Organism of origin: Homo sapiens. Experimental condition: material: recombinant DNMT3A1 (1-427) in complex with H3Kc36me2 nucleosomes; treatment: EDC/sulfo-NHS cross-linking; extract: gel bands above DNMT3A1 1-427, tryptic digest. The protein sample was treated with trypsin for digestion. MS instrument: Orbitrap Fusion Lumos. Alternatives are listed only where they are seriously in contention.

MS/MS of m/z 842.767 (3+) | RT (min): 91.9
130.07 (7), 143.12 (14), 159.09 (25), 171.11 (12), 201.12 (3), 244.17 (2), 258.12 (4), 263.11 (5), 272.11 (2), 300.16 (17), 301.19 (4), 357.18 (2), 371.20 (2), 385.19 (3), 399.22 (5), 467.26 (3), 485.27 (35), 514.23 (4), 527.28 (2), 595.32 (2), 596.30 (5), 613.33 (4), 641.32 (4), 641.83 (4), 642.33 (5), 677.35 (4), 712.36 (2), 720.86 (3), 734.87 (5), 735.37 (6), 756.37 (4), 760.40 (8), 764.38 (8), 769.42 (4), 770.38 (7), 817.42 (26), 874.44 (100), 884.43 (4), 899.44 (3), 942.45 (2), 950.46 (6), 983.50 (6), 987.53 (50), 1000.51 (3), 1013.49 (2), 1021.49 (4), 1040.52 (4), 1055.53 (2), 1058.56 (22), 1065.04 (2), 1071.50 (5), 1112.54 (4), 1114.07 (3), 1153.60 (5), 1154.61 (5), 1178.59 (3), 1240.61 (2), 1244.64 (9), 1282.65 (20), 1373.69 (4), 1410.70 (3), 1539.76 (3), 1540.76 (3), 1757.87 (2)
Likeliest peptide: no reliable match